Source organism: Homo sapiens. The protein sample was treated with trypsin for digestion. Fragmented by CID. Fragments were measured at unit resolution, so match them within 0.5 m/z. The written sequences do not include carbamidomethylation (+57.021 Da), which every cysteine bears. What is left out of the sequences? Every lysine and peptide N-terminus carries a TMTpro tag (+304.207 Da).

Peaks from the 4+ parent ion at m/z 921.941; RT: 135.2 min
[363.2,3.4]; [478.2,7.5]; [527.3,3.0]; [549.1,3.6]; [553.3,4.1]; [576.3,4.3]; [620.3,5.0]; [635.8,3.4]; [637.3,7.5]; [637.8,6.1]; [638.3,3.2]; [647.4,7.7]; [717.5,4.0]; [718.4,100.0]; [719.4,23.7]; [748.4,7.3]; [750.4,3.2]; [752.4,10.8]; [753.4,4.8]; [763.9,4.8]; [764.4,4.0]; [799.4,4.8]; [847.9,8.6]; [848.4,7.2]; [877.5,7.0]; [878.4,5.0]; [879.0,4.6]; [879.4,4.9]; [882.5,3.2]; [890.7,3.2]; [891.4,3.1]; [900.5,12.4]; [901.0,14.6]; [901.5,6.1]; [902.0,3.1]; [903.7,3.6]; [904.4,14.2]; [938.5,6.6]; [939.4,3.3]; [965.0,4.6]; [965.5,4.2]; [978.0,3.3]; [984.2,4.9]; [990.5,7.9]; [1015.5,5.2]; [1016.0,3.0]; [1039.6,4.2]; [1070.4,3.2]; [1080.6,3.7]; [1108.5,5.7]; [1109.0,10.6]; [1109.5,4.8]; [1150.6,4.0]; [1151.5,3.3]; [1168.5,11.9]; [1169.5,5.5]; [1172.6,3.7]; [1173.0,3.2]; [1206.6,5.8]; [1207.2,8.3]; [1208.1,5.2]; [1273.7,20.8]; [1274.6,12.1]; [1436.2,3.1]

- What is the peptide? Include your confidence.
  AAEAAPPTQEAQGETEPTEQAPDALEQAADTSR 0.99

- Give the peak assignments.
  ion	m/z
b5	718.4
b5 iso1	719.4
y12	1273.7
y17²⁺	900.5
y12 iso1	1274.6
y9	990.5
b4	647.4
y12²⁺	637.3
y4	478.2
y7	748.4
y8	877.5
b21²⁺	1206.6
y21²⁺	1108.5
y19²⁺	1015.5
y8 iso1	878.4
y6	620.3
y18²⁺	965.0
b3	576.3
y22²⁺	1172.6
y3	363.2

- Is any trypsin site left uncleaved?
  No.